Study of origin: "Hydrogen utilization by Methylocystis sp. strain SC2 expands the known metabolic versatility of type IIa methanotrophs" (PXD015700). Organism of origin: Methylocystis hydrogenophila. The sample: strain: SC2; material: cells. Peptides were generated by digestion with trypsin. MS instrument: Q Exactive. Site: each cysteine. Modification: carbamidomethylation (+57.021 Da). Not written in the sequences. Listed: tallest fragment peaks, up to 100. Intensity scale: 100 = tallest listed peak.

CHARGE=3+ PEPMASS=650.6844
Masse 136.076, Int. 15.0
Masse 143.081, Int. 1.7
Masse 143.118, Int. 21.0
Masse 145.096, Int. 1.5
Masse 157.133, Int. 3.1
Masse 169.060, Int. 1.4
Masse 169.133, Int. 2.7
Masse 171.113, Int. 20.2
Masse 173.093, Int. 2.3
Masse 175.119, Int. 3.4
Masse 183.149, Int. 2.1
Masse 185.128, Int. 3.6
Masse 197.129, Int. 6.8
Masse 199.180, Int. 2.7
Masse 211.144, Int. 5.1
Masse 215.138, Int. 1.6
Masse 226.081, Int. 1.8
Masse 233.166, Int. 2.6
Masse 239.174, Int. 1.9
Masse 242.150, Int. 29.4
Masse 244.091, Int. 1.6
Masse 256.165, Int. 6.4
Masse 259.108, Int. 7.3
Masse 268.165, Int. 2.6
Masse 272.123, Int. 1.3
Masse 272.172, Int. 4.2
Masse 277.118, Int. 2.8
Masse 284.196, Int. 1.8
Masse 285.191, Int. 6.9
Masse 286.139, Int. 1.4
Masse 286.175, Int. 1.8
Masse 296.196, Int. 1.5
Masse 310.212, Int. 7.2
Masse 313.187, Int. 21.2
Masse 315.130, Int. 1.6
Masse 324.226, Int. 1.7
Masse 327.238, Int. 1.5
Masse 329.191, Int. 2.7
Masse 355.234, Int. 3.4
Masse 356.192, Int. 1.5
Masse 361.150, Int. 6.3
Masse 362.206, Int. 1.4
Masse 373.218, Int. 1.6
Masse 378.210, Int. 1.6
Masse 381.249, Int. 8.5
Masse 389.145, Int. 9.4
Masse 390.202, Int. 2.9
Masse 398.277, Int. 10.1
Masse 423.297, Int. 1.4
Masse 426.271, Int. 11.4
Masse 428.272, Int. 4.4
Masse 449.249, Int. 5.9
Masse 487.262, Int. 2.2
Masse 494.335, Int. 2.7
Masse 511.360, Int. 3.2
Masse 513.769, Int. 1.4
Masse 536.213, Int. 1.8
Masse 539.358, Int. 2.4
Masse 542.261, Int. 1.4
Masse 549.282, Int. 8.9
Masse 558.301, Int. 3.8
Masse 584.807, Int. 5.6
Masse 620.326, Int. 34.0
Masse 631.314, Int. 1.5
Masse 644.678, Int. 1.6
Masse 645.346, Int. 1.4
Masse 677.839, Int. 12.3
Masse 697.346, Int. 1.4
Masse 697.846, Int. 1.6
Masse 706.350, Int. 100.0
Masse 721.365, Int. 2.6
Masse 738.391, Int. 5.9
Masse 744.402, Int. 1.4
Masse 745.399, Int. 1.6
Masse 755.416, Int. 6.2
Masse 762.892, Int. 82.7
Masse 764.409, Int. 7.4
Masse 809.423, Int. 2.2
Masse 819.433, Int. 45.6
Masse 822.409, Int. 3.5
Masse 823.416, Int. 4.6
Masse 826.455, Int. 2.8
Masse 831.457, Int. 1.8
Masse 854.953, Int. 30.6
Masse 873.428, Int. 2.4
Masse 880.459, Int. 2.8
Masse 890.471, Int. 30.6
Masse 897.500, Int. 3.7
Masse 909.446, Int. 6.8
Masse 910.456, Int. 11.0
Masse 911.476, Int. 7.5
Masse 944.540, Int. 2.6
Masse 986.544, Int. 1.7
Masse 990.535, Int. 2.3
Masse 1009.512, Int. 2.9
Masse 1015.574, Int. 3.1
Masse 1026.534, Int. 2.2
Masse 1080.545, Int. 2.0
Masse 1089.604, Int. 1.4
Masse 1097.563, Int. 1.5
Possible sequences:
* GLAALLGDAAADAAP(+15.99)VERPR	65%
Explained peaks: 706.35 y(14)++, 762.89 y(15)++, 819.43 y(16)++, 620.33 y(12)++, 890.47 y(18)++, 854.95 y(17)++, 242.15 b(3), 313.19 b(4), 143.12 a(2), 171.11 b(2), 677.84 y(13)++, 426.27 b(5), 398.28 a(5), 285.19 a(4), 256.17 internal LAA, 584.81 y(11)++, 428.27 y(3), 272.17 y(2), 185.13 internal LA, 355.23 internal ALLG, 175.12 y(1), 511.36 a(6), 157.13 internal LA-CO, 1009.51 y(9)-NH3, 539.36 b(6), 1026.53 y(9), 1080.55 y(10)-NH3, 284.20 internal LLG, 143.08 internal AA, 244.09 internal GDA, 697.85 y(14)-H2O++ 13C, 315.13 internal GDAA, 644.68 p-H2O+++, 1097.56 y(10), 286.14 internal LGD, 697.35 y(14)-H2O++, 513.77 y(9)++